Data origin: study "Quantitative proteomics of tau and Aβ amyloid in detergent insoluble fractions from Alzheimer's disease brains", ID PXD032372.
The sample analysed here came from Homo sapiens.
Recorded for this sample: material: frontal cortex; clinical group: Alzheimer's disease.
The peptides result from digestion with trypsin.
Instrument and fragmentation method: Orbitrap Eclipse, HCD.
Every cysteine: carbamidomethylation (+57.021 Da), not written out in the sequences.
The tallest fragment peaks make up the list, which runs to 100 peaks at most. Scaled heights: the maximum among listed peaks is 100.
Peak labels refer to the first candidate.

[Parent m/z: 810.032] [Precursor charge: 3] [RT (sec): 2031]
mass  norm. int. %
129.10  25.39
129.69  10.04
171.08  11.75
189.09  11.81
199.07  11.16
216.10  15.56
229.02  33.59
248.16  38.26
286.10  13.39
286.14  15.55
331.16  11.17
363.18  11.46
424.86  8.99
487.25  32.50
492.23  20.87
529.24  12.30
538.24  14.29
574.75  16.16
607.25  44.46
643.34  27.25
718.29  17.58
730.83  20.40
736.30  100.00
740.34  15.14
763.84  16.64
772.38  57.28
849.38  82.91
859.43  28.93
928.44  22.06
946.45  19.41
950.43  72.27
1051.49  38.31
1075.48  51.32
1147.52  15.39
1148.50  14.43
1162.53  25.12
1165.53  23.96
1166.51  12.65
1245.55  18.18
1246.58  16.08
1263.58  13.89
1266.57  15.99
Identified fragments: 248.16 y(2), 363.18 y(3), 492.23 y(4), 607.25 y(5), 736.30 y(6), 849.38 y(7), 950.43 y(8), 1051.49 y(9), 1165.53 y(10), 1266.57 y(11), 331.16 b(3), 487.25 b(5), 643.34 b(6), 772.38 b(7), 859.43 b(8), 946.45 b(9), 1075.48 b(10), 1162.53 b(11), 1263.58 b(12), 129.10 y(1)-H2O, 718.29 y(6)-H2O, 1147.52 y(10)-H2O, 1148.50 y(10)-NH3, 574.75 y(10)-NH3++, 928.44 b(9)-H2O, 529.24 b(10)-H2O++, 1245.55 b(12)-H2O, 730.83 b(14)-H2O++, 171.08 internal ST-H2O, 189.09 internal ST, 216.10 internal TN, 286.14 internal K(fo)E
Proposed sequence: KSDGVK(fo)ESSESTNTTIEDEDTK
Reliability: very likely, 90%
Modified residues: formylation on K6
Theoretical neutral mass: 2427.0773 Da
Matched intensity: 86%
Cleavages seen: 17 of 21
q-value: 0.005
Protein match: Calcium/calmodulin-dependent protein kinase type II subunit alpha (CAMK2A, Q9UQM7)
Position in protein: 323-344
Observed mass: 2427.074 Da
Order not shown by the fragments: K1-D3, G4-V5, T21-K22